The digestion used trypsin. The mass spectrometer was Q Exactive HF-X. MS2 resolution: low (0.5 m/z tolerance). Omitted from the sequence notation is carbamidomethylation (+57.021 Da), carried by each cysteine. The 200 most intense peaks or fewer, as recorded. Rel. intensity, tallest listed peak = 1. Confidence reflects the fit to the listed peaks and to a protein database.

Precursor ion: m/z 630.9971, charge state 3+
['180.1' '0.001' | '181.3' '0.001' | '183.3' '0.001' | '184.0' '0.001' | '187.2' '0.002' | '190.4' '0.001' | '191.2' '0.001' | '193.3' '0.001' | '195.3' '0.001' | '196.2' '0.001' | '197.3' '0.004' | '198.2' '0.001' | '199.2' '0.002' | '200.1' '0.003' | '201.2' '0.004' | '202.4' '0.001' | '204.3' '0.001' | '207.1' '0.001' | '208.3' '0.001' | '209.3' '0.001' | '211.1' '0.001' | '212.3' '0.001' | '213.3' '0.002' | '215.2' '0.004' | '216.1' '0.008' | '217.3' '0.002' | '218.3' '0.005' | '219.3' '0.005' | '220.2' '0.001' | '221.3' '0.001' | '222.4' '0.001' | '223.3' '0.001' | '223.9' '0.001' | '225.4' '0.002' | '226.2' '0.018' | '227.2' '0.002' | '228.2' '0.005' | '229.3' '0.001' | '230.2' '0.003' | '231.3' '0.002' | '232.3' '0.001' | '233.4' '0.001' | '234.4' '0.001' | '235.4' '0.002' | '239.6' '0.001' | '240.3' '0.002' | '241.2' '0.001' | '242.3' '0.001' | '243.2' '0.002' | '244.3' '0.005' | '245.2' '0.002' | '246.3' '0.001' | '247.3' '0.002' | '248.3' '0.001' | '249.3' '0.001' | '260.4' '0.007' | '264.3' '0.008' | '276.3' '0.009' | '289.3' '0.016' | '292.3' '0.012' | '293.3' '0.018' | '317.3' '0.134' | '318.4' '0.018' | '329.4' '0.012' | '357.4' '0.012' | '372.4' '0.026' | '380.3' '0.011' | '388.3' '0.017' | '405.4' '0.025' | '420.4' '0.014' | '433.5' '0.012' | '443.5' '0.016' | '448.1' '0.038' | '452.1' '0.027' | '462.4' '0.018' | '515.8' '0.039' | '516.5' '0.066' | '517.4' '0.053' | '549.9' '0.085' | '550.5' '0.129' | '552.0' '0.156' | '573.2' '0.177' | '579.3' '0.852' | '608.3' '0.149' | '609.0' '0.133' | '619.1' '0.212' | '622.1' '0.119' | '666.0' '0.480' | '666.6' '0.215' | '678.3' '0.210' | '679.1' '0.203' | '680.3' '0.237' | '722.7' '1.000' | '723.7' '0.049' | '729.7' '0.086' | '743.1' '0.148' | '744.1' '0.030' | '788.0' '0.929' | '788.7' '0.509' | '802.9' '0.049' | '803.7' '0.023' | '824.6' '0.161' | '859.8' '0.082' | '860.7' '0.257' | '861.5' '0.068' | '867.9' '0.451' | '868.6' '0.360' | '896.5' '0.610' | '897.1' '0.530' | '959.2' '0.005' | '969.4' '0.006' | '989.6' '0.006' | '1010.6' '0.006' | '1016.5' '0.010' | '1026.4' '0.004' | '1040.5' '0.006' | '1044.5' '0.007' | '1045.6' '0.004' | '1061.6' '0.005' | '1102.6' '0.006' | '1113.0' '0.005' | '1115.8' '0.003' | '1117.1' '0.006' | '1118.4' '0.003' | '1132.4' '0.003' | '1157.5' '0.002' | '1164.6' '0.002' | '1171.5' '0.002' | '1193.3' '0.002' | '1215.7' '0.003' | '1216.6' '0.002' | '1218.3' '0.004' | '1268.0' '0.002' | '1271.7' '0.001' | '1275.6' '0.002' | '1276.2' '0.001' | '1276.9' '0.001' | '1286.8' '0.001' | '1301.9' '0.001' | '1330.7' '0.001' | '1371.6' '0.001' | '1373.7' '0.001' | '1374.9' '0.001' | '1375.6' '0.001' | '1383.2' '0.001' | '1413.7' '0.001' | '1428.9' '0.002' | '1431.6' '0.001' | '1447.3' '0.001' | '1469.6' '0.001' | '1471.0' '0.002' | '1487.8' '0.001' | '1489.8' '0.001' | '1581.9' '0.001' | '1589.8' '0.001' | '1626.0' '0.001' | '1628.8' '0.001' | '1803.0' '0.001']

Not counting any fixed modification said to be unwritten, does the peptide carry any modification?
The answer is no.

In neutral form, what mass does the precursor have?
1889.969 Da, which is the difference m/z − 1.00728 multiplied by 3.

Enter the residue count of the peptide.
17 residues in total.

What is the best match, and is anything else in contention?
{"VGCMLDLAEQTGVITRK": "99%"}

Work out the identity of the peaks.
* 317.3 = b3
* 448.1 = b4
* 452.1 = y8^2
* 516.5 = y9^2
* 550.5 = b10-H2O^2
* 552.0 = y10^2
* 573.2 = y15-H2O^3
* 579.3 = y15^3
* 608.3 = y11^2
* 666.0 = y12^2
* 722.7 = y13^2
* 788.0 = y14^2
* 867.9 = y15^2
* 896.5 = y16^2

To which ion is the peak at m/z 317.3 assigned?
The signal at m/z 317.3 corresponds to b3, namely the first 3 residues (VGC), charge 1+.

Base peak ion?
The annotation at m/z 722.7 is y13^2, which stands for the last 13 residues (LDLAEQTGVITRK), charge 2+.

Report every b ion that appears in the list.
b3 and b4.

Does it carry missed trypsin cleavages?
Cleavage did not occur after R16; the total is 1.